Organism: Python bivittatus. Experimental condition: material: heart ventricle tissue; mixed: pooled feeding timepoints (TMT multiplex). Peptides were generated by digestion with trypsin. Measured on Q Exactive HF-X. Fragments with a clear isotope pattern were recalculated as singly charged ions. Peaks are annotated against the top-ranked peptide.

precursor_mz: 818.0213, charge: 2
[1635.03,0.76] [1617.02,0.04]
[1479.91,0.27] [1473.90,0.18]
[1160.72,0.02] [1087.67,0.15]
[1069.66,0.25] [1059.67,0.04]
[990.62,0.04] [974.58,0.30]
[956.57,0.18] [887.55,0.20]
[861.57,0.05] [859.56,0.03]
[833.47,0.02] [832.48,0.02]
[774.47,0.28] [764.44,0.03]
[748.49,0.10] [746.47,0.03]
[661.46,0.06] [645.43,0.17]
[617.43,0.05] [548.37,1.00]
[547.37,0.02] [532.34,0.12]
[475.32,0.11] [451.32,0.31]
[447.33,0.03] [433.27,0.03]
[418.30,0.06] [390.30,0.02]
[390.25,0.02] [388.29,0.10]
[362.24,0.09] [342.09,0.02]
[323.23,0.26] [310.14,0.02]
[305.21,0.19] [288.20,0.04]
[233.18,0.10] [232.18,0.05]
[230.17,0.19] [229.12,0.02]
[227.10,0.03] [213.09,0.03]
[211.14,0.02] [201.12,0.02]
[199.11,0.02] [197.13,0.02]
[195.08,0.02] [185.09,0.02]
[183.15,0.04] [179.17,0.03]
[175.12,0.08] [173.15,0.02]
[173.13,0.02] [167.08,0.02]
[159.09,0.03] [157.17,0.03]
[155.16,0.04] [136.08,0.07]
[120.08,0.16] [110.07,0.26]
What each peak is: y1 +K(+304.21) at 451.32, y2 +P at 548.37, y3 +I at 661.46, y4 +S at 748.49, y5 +I at 861.57, y6 +E at 990.62, y8 +GI at 1160.72, b1 +(+304.21)-G at 362.24, b2 +L at 475.32, b3 +G at 532.34, b4 +I at 645.43, b5 +E at 774.47, b6 +I at 887.55, b7 +S at 974.58, b8 +I at 1087.67, b7-H2O at 956.57, b8-H2O at 1069.66, a2 at 447.33, a4 at 617.43, a5 at 746.47, a6 at 859.56, a8 at 1059.67, p at 1635.03, int(IS-CO) at 173.13, int(IP-CO) at 183.15, int(IS) at 201.12, int(IP) at 211.14, whole tag at 305.21
Peptide: (+304.21)-GLGIEISIPK(+304.21) (99%)
Modified residues: a TMTpro tag on the N-terminus and a TMTpro tag on K10
Theoretical neutral mass: 1634.0264 Da
Precursor mass error: +1.0 ppm
Matched intensity: 66%
Protein match: Periaxin (PRX, A0A9F2R1V2)
Protein positions: 716-725
Order taken from the database: none